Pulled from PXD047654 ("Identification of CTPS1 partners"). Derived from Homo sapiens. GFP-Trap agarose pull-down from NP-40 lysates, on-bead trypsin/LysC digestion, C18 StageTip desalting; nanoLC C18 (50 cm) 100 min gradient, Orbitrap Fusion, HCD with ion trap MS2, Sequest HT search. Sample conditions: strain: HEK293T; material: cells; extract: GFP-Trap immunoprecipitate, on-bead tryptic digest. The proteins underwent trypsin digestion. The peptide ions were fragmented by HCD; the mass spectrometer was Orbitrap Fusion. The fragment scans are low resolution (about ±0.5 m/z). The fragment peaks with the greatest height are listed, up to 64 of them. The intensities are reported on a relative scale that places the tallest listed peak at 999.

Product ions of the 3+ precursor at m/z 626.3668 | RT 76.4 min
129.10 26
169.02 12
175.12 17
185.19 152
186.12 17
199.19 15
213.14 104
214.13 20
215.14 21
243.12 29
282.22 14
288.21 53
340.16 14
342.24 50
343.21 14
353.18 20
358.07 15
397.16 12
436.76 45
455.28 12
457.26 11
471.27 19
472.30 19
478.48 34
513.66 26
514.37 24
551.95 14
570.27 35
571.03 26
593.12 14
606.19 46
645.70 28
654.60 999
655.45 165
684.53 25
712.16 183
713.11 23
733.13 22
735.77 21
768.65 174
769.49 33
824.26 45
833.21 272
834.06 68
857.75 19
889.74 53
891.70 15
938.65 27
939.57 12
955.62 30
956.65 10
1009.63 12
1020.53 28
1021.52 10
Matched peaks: 288.21 = y2 | 955.62 = y8 | 478.48 = y8++ | 513.66 = y9++ | 654.60 = y12++ | 712.16 = y13++ | 768.65 = y14++ | 833.21 = y15++ | 889.74 = y16++ | 213.14 = b2 | 342.24 = b3 | 185.19 = a2 | 956.65 = y8 M+1
Matches:
1. VLELDPALAPVVSRELR: 0.99
Modified residues: none
Error: +0.2 ppm
Explained intensity: 67%
From protein: AH receptor-interacting protein (AIP, O00170)
Protein positions: 291-307
Organism: Homo sapiens
Order not shown by the fragments: P6-L8, P10-E15, L16-R17